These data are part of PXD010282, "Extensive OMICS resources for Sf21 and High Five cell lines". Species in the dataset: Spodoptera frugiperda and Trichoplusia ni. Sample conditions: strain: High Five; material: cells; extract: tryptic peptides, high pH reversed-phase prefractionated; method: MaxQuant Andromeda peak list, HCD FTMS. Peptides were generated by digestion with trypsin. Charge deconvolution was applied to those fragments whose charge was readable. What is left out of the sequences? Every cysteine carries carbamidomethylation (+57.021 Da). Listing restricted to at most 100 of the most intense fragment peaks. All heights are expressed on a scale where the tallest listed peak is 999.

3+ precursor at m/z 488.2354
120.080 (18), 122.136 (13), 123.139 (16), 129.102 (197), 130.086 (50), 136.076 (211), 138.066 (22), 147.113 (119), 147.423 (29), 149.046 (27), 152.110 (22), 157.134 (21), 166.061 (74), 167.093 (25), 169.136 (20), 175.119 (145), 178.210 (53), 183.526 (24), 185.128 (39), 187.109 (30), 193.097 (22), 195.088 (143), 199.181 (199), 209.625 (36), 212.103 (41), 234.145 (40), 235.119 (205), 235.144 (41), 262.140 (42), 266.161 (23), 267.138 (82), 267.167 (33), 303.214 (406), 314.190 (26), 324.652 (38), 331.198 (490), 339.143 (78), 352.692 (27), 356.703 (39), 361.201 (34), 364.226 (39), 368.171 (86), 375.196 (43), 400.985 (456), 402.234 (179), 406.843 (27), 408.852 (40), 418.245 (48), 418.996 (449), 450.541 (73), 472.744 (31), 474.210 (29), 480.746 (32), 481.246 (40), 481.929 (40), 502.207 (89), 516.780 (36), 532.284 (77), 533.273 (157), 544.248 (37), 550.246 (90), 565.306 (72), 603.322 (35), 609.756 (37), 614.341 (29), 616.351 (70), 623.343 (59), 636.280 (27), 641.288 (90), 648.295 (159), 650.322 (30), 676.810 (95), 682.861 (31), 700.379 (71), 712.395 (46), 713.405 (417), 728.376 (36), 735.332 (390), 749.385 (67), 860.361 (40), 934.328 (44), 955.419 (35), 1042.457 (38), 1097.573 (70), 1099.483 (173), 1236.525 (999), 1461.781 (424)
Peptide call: IIHGSGYSDDDKR (prob. 0.99)
Molecular formula: C61H95N19O23; Monoisotopic mass: 1461.6848 Da; Precursor error: -0.3 ppm; Share of listed intensity explained: 42%; Cleavages seen: 12 of 12; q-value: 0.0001; Precursor neutral mass: 1461.684 Da; Residues whose order the peaks leave open: none
Peak labels: 136.076 = Imm-Y, 152.110 = y2++, 175.119 = y1, 199.181 = a2, 209.625 = y3++, 267.138 = y4++, 303.214 = y2, 324.652 = y5++, 339.143 = int. HGSG, 368.171 = y6++, 418.245 = y3, 450.541 = y12+++, 533.273 = y4, 550.246 = y10++, 565.306 = b6, 609.756 = y11-H2O++, 636.280 = b12-NH3++, 648.295 = y5, 700.379 = a7, 728.376 = b7, 735.332 = y6, 955.419 = y8, 1042.457 = y9, 1099.483 = y10, 1236.525 = y11